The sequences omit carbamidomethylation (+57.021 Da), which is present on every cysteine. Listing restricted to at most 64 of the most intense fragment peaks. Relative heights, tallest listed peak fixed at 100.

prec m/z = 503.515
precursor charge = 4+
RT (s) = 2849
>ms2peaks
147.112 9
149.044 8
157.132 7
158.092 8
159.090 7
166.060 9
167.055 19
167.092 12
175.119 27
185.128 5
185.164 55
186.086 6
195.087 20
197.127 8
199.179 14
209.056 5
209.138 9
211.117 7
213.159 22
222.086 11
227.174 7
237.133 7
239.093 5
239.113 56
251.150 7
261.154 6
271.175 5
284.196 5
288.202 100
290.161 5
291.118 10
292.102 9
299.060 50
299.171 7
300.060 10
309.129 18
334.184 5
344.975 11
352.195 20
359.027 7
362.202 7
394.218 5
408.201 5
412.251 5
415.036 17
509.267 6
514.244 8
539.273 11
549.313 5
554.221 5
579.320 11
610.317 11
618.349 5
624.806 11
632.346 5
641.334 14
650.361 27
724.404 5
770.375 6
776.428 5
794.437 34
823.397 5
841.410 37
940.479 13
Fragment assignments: 288.202 (y2); 239.113 (b2); 841.410 (y7); 650.361 (b6); 175.119 (y1); 352.195 (b3); 309.129 (GNH internal); 199.179 (LL-CO internal); 641.334 (y5); 940.479 (y8); 579.320 (b5); 624.806 (y11^2); 539.273 (y9^2); 209.138 (HV-CO internal); 158.092 (y1-NH3); 299.171 (LNA internal); 251.150 (HL internal); 157.132 (AI-CO internal); 237.133 (HV internal); 227.174 (LL internal); 211.117 (a2); 186.086 (NA internal); 770.375 (y6); 632.346 (b6-H2O); 271.175 (y2-NH3); 823.397 (y7-H2O); 185.128 (AI internal); 334.184 (b3-H2O); 412.251 (LLNA internal)
Interpretation: THLLNAIGNHVAEHTDLR [99%]
Share of listed intensity explained: 52% | Bonds covered: 12 of 17 | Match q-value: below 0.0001 | Source protein: Chromosomal replication initiator protein DnaA (dnaA, A0A0K2G696) | Position in protein: 159-176 | Taxon: Nitrospira moscoviensis | Observed mass: 2010.031 Da

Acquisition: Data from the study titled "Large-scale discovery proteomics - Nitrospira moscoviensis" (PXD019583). The sample derives from Nitrospira moscoviensis. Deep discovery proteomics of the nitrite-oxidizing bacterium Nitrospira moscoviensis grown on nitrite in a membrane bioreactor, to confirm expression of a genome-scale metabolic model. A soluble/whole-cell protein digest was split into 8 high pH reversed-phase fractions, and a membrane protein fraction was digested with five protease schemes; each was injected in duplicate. Enzyme: trypsin. The instrument was Q Exactive.